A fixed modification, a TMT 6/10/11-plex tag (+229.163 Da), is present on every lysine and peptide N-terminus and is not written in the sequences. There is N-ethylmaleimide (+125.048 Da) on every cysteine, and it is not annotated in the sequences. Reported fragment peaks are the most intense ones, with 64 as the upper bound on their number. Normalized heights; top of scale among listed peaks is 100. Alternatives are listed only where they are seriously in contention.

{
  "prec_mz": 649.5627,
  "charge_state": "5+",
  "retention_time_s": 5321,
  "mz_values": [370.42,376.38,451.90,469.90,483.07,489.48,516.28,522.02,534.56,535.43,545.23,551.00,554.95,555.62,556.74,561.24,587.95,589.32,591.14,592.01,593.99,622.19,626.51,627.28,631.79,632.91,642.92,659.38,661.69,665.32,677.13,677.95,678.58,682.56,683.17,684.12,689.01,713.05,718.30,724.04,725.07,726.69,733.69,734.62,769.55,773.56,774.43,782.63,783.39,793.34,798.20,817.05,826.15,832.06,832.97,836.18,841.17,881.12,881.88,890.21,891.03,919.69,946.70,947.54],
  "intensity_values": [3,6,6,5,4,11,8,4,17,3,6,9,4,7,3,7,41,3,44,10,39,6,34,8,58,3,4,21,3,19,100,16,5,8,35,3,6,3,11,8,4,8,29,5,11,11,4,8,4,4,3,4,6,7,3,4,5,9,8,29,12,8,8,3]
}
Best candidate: AAAHCAHVFTTVSQITAIEAQHLLK - secure, 98%
Mods: only the fixed ones
Molecular formula: C140[13C]8H237N37[15N]2O40S
Bond coverage: 11 of 24
Protein: Glycogen [starch] synthase, muscle (Gys1, Q9Z1E4)
Residues: 247-271
Organism: Mus musculus
Observed mass: 3242.777 Da
Stretches of unproven order: A1-T10, T11-V12, A20-L23
Fragment annotation: {"y1": 376.38, "y2": 489.48, "y7²⁺": 534.56, "b13³⁺": 551.00, "y8²⁺": 591.14, "b14³⁺ or y14³⁺": 593.99, "y9²⁺": 626.51, "b9²⁺ or b15³⁺": 631.79, "b16³⁺": 665.32, "y10²⁺": 677.13, "b10²⁺": 682.56, "b18³⁺": 726.69, "y11²⁺": 733.69, "b19³⁺": 769.55, "b12-H2O²⁺": 773.56, "b12²⁺": 782.63, "y13²⁺": 841.17, "b14-H2O²⁺": 881.12, "b14²⁺": 890.21}

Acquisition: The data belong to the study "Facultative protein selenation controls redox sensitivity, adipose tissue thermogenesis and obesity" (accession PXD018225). Species of origin: Mus musculus. Protein cleavage by trypsin. Peptides were fragmented with CID and the spectra were recorded on LTQ Orbitrap Velos. Fragment m/z values are accurate only to about 0.5.